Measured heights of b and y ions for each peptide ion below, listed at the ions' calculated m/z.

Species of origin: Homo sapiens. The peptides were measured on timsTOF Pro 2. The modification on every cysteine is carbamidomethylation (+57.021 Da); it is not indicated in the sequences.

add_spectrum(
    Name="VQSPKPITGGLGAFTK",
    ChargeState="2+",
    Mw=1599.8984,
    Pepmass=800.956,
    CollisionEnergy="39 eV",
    peaks={1454.800: (53, "b15"), 1353.753: (40, "b14"), 1061.599: (42, "y11"), 908.520: (59, "b9"), 851.462: (60, "y9"), 750.414: (31, "y8"), 636.372: (52, "y6"), 523.287: (63, "y5"), 466.266: (78, "y4"), 395.229: (100, "y3")}
)

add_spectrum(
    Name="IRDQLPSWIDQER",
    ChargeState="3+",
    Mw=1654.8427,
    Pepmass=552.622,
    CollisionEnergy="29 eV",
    peaks={1030.495: (24, "y8"), 996.526: (26, "b8"), 933.442: (31, "y7"), 846.410: (16, "y6"), 810.447: (32, "b7"), 723.415: (18, "b6"), 660.331: (70, "y5"), 626.362: (65, "b5"), 547.247: (100, "y4"), 515.751: (51, "y8++"), 513.278: (22, "b4"), 432.220: (26, "y3"), 423.709: (28, "y6++"), 385.219: (23, "b3"), 362.211: (41, "b6++")}
)

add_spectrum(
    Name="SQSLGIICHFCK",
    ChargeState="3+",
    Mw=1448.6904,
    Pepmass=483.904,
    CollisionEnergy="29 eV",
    peaks={1147.575: (23, "y9"), 1034.491: (78, "y8"), 977.470: (32, "y7"), 864.385: (100, "y6"), 751.301: (58, "y5"), 617.807: (43, "y10++"), 591.271: (68, "y4"), 574.291: (68, "y9++"), 517.749: (63, "y8++"), 489.238: (49, "y7++"), 454.212: (43, "y3"), 432.696: (71, "y6++"), 307.143: (79, "y2"), 303.130: (28, "b3")}
)

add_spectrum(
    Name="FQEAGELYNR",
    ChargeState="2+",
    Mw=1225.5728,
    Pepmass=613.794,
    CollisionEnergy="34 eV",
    peaks={1079.512: (23, "y9"), 951.453: (100, "y8"), 822.410: (41, "y7"), 751.373: (87, "y6"), 694.352: (40, "y5"), 565.309: (54, "y4"), 476.214: (47, "b4"), 452.225: (58, "y3"), 405.177: (29, "b3"), 276.134: (45, "b2")}
)